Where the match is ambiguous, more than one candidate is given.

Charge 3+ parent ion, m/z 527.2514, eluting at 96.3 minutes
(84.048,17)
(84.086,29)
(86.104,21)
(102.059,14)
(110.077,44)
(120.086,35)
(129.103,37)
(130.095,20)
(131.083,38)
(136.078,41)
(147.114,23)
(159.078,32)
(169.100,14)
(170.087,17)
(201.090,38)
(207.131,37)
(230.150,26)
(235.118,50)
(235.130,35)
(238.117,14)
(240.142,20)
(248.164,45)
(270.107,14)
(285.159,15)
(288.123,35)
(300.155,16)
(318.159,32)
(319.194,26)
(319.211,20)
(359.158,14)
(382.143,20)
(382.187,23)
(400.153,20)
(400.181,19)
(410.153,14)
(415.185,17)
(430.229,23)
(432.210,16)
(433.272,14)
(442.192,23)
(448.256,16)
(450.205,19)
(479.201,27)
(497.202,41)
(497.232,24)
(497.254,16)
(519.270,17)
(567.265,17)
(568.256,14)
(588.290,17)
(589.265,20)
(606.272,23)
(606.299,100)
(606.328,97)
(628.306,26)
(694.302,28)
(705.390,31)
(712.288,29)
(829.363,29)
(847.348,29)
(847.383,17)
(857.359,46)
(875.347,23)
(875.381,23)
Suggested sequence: GGTPHFDYVSAEATK
Estimated probability: 99%
Alternative assignments: none in contention
Modified residues: none
Elemental formula: C70H102N18O24
Calculated monoisotopic mass: 1578.7314 Da
Precursor mass error: +0.6 ppm
Bonds covered: 7 of 14
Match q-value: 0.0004
Protein: 6,7-dimethyl-8-ribityllumazine synthase (ribH, O24854)
Species: Helicobacter pylori
Observed mass: 1578.732 Da
Order not shown by the fragments: G1-H5, F6-Y8, A11-E12
Labelled peaks:
* 129.103 = y1-H2O
* 136.078 = imm. Y
* 147.114 = y1
* 230.150 = y2-H2O
* 248.164 = y2
* 319.194 = y3
* 359.158 = int. SAEA
* 382.187 = int. PHF
* 430.229 = y4-H2O
* 450.205 = b5
* 519.270 = y5
* 588.290 = y6-H2O
* 606.299 = y6
* 694.302 = b7-H2O
* 705.390 = y7
* 857.359 = b8-H2O
* 875.381 = b8

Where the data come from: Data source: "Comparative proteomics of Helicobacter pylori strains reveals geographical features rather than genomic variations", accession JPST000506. Sample details: organism: Helicobacter pylori. Proteins were cut into peptides with trypsin.